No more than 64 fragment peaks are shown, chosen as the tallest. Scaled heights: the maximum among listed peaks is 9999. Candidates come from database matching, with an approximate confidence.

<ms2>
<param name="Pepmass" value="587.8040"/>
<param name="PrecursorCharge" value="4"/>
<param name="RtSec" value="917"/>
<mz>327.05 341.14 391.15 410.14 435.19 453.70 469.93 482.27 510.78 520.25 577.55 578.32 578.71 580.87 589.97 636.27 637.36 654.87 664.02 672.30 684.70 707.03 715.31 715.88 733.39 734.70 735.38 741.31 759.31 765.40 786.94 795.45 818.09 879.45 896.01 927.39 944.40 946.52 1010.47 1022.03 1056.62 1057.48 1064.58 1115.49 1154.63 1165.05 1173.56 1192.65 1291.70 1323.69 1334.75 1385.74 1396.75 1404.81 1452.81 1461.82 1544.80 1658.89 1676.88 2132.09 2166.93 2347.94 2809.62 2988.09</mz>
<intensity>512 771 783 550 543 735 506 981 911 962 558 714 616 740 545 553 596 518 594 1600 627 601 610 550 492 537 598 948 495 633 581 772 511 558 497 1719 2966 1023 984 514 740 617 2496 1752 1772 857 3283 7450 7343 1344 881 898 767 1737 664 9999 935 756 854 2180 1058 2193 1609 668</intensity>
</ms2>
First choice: FPSPENSQGIVQTPDRAVRIH
Estimated probability: 0.90
Mods: none
Calculated mass: 2347.2033 Da
Bonds covered: 9 of 20
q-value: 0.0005
Taxon: Rattus norvegicus
Measured neutral mass: 2347.187 Da
Order taken from the database: F1-E5, P14-H21
Peak assignments: 341.14 [int PEN] | 482.27 [y8++] | 578.32 [y5-NH3] | 637.36 [y11-H2O++] | 672.30 [b6] | 741.31 [b7-H2O] | 759.31 [b7] | 786.94 [y14-NH3++] | 795.45 [y14++] | 896.01 [y16++] | 927.39 [b9-NH3] | 944.40 [b9] | 946.52 [y8-NH3] | 1057.48 [b10] | 1064.58 [y9] | 1192.65 [y10] | 1291.70 [y11] | 1404.81 [y12] | 1461.82 [y13] | 1658.89 [y15-H2O] | 1676.88 [y15]

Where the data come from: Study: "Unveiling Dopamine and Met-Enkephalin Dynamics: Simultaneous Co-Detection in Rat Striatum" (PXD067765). Species sampled: Rattus norvegicus. Conditions of this sample: material: striatal slice releasate; extract: C18 microbead capture. No protease was added before measurement. Data acquired on timsTOF Pro 2.